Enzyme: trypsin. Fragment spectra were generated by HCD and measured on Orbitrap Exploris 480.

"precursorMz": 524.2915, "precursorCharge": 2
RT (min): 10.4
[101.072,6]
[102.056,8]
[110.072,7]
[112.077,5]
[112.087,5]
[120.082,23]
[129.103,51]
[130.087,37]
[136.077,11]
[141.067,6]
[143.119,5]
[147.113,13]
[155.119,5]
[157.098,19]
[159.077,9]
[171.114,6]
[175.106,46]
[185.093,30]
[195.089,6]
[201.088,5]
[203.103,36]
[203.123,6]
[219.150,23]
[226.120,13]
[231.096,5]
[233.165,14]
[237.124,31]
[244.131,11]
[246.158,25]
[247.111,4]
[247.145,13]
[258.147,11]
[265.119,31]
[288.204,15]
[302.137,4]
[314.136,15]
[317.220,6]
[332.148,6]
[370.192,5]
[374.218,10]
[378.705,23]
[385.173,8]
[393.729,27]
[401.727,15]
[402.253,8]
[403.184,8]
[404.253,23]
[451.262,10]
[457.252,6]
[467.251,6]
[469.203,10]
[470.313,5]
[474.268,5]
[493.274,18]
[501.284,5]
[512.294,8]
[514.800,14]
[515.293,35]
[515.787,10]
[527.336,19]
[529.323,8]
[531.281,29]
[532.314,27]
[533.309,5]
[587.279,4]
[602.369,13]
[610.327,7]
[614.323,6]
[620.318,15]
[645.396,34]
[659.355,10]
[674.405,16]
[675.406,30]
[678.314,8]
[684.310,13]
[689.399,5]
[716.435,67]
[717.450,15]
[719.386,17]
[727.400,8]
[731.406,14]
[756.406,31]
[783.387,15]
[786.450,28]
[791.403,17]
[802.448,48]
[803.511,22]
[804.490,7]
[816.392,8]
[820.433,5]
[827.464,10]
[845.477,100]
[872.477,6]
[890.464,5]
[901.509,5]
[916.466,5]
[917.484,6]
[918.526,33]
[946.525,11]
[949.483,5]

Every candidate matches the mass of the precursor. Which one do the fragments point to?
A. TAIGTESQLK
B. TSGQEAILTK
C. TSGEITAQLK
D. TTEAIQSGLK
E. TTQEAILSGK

Result: D, TTEAIQSGLK. How many b and y ions match? 2 for A, 3 for B, 2 for C, 11 for D and 5 for E.

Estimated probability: 0.99
Peaks accounted for: {"845.477": "y8", "716.435": "y7", "129.103": "y1-18", "175.106": "a2", "130.087": "y1-17", "203.103": "b2", "645.396": "y6", "185.093": "b2-18", "532.314": "y5", "404.253": "y4", "314.136": "b3-18", "147.113": "y1", "258.147": "y5-17^2", "946.525": "y9", "827.464": "y8-18", "102.056": "imm. E", "403.184": "b4", "385.173": "b4-18", "317.220": "y3", "101.072": "imm. Q", "332.148": "b3", "302.137": "TEA internal"}
Another precursor seems to contribute: FVAEKIDAR, 2+, precursor 524.80. Ions: y2 246.158, b2 247.145, y4 474.268, y5 602.369, y6 731.406, y7 802.448, y8 901.509